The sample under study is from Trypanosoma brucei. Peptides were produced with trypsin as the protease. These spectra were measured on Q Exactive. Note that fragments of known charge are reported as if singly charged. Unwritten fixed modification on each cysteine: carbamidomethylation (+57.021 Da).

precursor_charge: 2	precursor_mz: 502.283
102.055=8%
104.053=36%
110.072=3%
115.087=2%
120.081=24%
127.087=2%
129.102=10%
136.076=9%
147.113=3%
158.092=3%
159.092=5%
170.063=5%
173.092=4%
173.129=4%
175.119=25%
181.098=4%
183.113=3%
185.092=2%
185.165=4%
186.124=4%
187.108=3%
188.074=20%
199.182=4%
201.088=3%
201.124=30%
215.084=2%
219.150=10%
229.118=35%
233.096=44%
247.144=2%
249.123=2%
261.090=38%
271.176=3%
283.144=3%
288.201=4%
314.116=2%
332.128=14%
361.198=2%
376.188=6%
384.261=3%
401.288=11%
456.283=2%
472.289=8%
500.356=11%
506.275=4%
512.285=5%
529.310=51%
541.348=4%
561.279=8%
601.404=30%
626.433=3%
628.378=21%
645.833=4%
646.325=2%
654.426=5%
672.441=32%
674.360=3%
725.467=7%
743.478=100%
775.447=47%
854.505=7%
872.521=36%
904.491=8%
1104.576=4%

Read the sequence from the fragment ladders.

The neutral mass calculated from the precursor m/z 502.283 and charge 2+ is 1002.551 Da.

Start at 19.018 (water plus a proton) and follow the y series from the C-terminus:
y1 175.119: +156.101 = R
y2 288.201: +113.082 = L/I
y3 401.288: +113.087 = L/I
y4 500.356: +99.068 = V
y5 601.404: +101.048 = T
y6 672.441: +71.037 = A
y7 743.478: +71.037 = A
y8 872.521: +129.043 = E
Delta mass, final y ion to intact peptide (MH+): 131.04 = M

b ions, from the N-terminus, starting at a proton (1.007):
b2 261.090: +260.083 = a gap consistent with E + M
b3 332.128: +71.038 = A

The peptide matched here is MEAATVLLR; its mass is calculated as 1002.553 Da. These steps cannot tell L from I.

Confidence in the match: 99%
Explained peaks:
mz,ion
743.478,y7
233.096,a2
261.090,b2
104.053,imm M
872.521,y8
672.441,y6
201.124,TV internal
601.404,y5
175.119,y1
332.128,b3
500.356,y4
401.288,y3
102.055,imm E
854.505,y8-H2O
725.467,y7-H2O
654.426,y6-H2O
173.092,AT internal
288.201,y2
173.129,TV-CO internal
183.113,TV-H2O internal
201.088,EA internal
158.092,y1-NH3
271.176,y2-NH3
384.261,y3-NH3
314.116,b3-H2O